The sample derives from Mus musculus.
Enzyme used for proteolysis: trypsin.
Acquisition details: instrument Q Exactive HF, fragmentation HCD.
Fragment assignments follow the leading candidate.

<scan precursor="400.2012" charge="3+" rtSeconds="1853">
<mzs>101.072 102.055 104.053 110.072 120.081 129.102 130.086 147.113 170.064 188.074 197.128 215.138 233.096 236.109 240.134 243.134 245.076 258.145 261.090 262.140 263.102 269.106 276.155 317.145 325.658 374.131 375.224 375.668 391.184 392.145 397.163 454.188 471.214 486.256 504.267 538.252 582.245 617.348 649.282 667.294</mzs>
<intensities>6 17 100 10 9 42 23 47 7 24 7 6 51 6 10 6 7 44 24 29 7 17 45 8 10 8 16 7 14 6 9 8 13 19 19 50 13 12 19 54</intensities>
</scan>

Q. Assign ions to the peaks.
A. y1 = 147.113 | y2 = 262.140 | y3 = 375.224 | y4 = 504.267 | y5 = 617.348 | b2 = 269.106 | b3 = 397.163 | b4 = 454.188 | b5 = 582.245 | y1-H2O = 129.102 | y1-NH3 = 130.086 | y4-H2O = 486.256 | immonium Q = 101.072 | immonium E = 102.055 | immonium M = 104.053 | immonium H = 110.072

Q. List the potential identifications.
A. MHQGQLEIDK (99%)

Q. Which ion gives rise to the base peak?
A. At m/z 104.053: immonium M, corresponding to the immonium ion of methionine.

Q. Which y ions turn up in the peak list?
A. y1, y2, y3, y4 and y5.